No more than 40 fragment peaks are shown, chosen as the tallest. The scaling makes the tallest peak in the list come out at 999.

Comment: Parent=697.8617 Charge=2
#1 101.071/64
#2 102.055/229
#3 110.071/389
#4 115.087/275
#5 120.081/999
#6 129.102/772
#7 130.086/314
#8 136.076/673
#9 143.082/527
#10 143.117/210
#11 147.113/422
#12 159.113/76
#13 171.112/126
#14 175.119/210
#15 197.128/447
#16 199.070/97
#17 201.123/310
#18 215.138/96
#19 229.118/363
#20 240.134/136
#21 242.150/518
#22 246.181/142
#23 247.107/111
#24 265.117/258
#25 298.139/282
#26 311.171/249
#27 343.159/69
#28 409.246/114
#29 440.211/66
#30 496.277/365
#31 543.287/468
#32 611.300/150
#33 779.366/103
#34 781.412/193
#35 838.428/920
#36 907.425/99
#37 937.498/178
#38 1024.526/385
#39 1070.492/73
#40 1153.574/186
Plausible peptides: {"AAVESVGGLDSYVK": "99%"}
Modified residues: none; Chemical formula: C61H99N15O22; Calculated mass: 1393.7089 Da; Mass error: -0.0 ppm; Explained intensity: 64%; Cleavages seen: 11 of 13; Neutral mass: 1393.709 Da; Order not fixed by the main ion series: G8-L9
Ions assigned:
102.055: imm. E
115.087: a2
129.102: y1-H2O
130.086: y1-NH3
136.076: imm. Y
143.082: b2
143.117: int. AV-CO
147.113: y1
171.112: int. AV
201.123: int. VE-CO
229.118: int. VE
242.150: b3
246.181: y2
343.159: int. GGLD
409.246: y3
440.211: b5-H2O
496.277: y4
611.300: y5
781.412: y7
838.428: y8
937.498: y9
1024.526: y10
1153.574: y11

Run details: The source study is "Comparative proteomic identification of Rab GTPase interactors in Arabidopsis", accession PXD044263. The biological source of the sample is Arabidopsis thaliana. Experimental condition: strain: Col-0; material: roots; treatment: naphthyl acetic acid; dose: 5 µM; time: 3 days after treatment (17 days growth); medium: 0.3x Murashige and Skoog, 1% sucrose, liquid; extract: anti-GFP co-immunoprecipitation of crosslinked microsomes. The proteins underwent trypsin digestion. Spectrometer: Q Exactive.